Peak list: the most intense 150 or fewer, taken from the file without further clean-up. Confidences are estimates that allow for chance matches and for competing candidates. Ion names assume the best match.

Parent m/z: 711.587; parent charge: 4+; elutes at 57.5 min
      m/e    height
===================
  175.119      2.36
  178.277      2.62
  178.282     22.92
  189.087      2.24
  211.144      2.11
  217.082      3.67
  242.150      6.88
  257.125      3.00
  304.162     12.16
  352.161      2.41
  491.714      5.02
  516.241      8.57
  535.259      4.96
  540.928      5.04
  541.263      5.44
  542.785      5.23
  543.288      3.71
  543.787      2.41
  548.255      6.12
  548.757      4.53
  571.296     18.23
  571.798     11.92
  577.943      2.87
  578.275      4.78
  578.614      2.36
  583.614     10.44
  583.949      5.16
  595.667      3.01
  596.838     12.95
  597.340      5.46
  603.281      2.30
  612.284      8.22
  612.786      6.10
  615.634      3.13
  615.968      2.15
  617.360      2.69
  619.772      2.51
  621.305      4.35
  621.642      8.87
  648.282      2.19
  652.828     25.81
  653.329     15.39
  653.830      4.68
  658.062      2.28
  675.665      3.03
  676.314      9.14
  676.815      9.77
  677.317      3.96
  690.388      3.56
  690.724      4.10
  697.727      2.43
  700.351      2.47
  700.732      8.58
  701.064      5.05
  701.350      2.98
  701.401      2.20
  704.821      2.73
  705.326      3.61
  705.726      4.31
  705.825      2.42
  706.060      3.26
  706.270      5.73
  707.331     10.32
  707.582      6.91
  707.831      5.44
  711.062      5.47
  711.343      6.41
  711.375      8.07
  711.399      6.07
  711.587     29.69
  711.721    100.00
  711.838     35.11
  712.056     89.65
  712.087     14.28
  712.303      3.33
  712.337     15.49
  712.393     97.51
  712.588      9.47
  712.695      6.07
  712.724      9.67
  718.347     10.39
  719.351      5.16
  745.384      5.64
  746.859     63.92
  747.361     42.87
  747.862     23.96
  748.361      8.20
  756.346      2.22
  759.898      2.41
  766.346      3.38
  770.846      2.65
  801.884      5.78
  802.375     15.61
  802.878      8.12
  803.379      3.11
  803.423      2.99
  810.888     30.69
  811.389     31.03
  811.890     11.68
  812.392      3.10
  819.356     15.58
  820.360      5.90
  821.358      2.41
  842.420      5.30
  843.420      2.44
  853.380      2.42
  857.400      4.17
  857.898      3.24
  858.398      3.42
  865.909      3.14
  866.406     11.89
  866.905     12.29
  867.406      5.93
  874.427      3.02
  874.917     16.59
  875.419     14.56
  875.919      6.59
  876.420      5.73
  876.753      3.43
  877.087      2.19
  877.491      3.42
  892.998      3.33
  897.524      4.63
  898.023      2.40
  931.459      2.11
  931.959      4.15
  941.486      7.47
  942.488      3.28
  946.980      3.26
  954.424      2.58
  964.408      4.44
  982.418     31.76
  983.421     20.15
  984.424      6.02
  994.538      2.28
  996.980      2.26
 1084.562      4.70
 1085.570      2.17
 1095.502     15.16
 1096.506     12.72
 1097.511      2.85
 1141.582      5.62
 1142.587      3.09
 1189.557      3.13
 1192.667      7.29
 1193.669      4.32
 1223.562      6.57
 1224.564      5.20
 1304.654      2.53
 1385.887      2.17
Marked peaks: y_1 +R at 175.119 | y_2 +E at 304.162 | y_4 +PD at 516.241 | y_6 +TK at 745.384 | y_7 +E at 874.427 | y_9 +PL at 1084.562 | y_9++ at 542.785 | y_10 +G at 1141.582 | y_10++ at 571.296 | y_11 +Y at 1304.654 | y_11++ at 652.828 | y_12++ +M at 718.347 | y_13++ +G at 746.859 | y_14++ +Q at 810.888 | y_14+++ at 540.928 | y_15++ +Q at 874.917 | y_15+++ at 583.614 | y_16++ +L at 931.459 | y_16+++ at 621.305 | y_17+++ +Y at 675.665 | b_2 +SE at 217.082 | b_6 at 706.270 | b_7 +L at 819.356 | b_8 +Y at 982.418 | b_8++ at 491.714 | b_9 +L at 1095.502 | b_9++ at 548.255 | b_10 +Q at 1223.562 | b_10++ at 612.284 | b_11++ +Q at 676.314 | b_12++ +G at 704.821 | y_7-NH3 at 857.400 | y_14-H2O++ at 801.884 | y_14-NH3++ at 802.375 | y_15-H2O++ at 865.909 | y_15-NH3++ at 866.406 | b_8-H2O at 964.408 | b_10-H2O++ at 603.281 | a_2 at 189.087 | a_8 at 954.424 | precursor-NH3++++ at 707.331 | precursor++++ at 711.587 | internal PL at 211.144 | internal LQ at 242.150 | internal QQ at 257.125 | y_14+++ iso1 at 541.263 | y_9++ iso1 at 543.288 | y_9++ iso2 at 543.787 | b_9++ iso1 at 548.757 | y_10++ iso1 at 571.798 | y_15+++ iso1 at 583.949 | b_10++ iso1 at 612.786 | y_16+++ iso1 at 621.642 | y_11++ iso1 at 653.329 | y_11++ iso2 at 653.830 | b_11++ iso1 at 676.815 | b_11++ iso2 at 677.317 | b_12++ iso1 at 705.326 | b_12++ iso2 at 705.825 | precursor-NH3++++ iso1 at 707.582 | precursor-NH3++++ iso2 at 707.831 | precursor++++ iso1 at 711.838 | precursor++++ iso2 at 712.087 | precursor++++ iso3 at 712.337 | y_13++ iso1 at 747.361 | y_13++ iso2 at 747.862 | y_13++ iso3 at 748.361 | y_14-NH3++ iso1 at 802.878 | y_14-NH3++ iso2 at 803.379 | y_14++ iso1 at 811.389 | y_14++ iso2 at 811.890 | y_14++ iso3 at 812.392 | b_7 iso1 at 820.360 | b_7 iso2 at 821.358 | y_7-NH3 iso1 at 858.398 | y_15-NH3++ iso1 at 866.905 | y_15-NH3++ iso2 at 867.406 | y_15++ iso1 at 875.419 | y_15++ iso2 at 875.919 | y_15++ iso3 at 876.420 | y_16++ iso1 at 931.959 | b_8 iso1 at 983.421 | b_8 iso2 at 984.424 | y_9 iso1 at 1085.570 | b_9 iso1 at 1096.506 | b_9 iso2 at 1097.511 | y_10 iso1 at 1142.587 | b_10 iso1 at 1224.564
Sequence: SEDKMDLYLQQGMYGPLETKPDER 0.99
Modifications: none
Formula: C122H191N31O43S2
Bond coverage: 16 of 23
Source protein: Uncharacterized protein YueI (yueI, O32092)
Location: 2-25
Organism: Bacillus subtilis
Measured neutral mass: 2842.319 Da

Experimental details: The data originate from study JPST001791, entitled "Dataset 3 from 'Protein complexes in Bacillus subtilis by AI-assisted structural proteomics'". The origin of the sample is Bacillus subtilis subsp. subtilis str. 168. Recorded for this sample: strain: 168; material: cells, soluble proteome; treatment: in-cell crosslinking with DSSO; extract: crosslinked peptides enriched by cation exchange and size exclusion chromatography. Proteins were subjected to digestion with trypsin. Which instrument? Orbitrap Fusion Lumos.